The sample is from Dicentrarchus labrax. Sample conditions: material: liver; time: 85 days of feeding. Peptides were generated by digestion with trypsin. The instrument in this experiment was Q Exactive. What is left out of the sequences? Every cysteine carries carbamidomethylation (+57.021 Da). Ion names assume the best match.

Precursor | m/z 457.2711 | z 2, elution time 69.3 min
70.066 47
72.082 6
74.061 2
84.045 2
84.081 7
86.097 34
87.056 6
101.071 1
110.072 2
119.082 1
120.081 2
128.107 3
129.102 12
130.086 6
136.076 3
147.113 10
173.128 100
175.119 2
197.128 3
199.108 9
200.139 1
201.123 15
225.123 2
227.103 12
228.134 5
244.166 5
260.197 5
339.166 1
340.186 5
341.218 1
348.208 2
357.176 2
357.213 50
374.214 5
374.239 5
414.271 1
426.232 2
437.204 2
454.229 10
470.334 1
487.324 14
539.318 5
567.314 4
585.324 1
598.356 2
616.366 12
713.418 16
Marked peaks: 70.07: imm P; 84.05: imm E-H2O; 84.08: imm K-NH3; 86.10: imm L/I; 87.06: imm N; 129.10: y1-H2O; 130.09: y1-NH3; 147.11: y1; 173.13: a2; 199.11: internal-PE-CO; 200.14: internal-LN-CO; 201.12: b2; 227.10: internal-PE; 228.13: internal-LN; 244.17: y4++; 260.20: y2; 339.17: internal-ELN-H2O; 340.19: internal-LPE; 341.22: internal-LNL; 348.21: y6-H2O++; 357.18: internal-ELN; 357.21: y6++; 374.24: y3; 454.23: internal-PELN; 487.32: y4; 567.31: internal-PELNL; 598.36: y5-H2O; 616.37: y5; 713.42: y6
Candidates, best first:
1. SLPELNLK [secure, 99%]
Modified residues: none
Calculated mass: 912.5280 Da
Share of listed intensity explained: 90%
Bond coverage: 6 of 7
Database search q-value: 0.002
Protein's organism: Dicentrarchus labrax
Observed mass: 912.528 Da